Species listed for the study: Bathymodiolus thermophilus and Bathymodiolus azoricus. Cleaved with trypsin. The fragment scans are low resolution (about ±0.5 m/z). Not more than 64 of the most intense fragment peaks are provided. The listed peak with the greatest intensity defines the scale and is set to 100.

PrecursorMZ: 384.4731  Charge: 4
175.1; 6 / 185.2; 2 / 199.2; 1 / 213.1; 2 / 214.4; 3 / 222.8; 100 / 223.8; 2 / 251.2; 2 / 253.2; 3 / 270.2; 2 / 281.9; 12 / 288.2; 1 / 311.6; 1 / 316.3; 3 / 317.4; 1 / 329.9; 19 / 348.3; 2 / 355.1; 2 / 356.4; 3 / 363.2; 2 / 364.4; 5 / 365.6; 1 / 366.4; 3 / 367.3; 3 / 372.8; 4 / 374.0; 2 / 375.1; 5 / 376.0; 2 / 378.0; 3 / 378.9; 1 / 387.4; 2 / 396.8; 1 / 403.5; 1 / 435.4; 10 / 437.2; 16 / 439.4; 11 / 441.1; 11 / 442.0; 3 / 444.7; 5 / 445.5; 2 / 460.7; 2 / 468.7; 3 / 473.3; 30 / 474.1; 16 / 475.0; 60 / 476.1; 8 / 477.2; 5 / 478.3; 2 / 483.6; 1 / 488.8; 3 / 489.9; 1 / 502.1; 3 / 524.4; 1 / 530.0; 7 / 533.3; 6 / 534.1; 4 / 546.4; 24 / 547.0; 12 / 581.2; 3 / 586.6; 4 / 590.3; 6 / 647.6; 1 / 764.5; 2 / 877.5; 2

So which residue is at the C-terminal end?
Arginine (R)

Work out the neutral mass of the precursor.
First m/z − 1.00728, then × 4: 1533.863 Da.

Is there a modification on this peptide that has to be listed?
Modifications to report: none.

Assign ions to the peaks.
175.1  y1
222.8  y3^2
329.9  y5^2
444.7  y7^2
473.3  y8^2
530.0  y9^2
586.6  y10^2
437.2  y11^3
475.0  y12^3
364.4  b3
590.3  b5
439.4  b8^2
488.8  b9^2
546.4  b10^2
365.6  b3 isotope

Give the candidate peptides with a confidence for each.
IIHLLGDDVDIRR
P(correct): 0.99

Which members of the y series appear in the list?
y1, y3, y5, y7, y8, y9, y10, y11 and y12.

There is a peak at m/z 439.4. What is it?
The ion at m/z 439.4 is b8^2, corresponding to the first 8 residues (IIHLLGDD), charge 2+.